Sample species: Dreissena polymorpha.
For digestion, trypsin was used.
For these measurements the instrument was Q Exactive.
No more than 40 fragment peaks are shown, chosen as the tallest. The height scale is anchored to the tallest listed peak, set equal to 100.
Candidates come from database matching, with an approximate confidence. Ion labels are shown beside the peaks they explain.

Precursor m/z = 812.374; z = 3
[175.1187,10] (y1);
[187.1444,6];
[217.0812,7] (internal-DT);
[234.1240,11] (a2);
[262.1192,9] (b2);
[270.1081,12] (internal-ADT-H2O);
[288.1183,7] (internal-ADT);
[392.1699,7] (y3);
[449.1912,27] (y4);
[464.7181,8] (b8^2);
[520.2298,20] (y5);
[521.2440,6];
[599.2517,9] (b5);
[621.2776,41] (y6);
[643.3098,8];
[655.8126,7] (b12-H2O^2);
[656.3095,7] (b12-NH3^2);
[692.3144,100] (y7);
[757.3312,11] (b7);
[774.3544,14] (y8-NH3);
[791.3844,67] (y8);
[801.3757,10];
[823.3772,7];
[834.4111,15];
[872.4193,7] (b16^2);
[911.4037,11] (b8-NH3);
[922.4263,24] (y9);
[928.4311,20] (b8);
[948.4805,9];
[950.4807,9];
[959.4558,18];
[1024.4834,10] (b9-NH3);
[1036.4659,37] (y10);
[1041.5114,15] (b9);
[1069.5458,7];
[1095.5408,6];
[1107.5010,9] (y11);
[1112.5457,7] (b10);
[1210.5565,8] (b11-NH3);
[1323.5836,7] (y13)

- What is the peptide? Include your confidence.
  NFEAHSAK(carb)LADTANMVATAGGC(cam)R
Estimated probability: 90%

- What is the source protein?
  Vinculin (DPMN_012852, A0A9D4N7T8), residues 505 to 527.

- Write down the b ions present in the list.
  b2, b5, b7, b8, b9, b10 and b16.

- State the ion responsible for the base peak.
  m/z 692.3144 is assigned as y7, that is, the last 7 residues (ATAGGCR), charge 1+.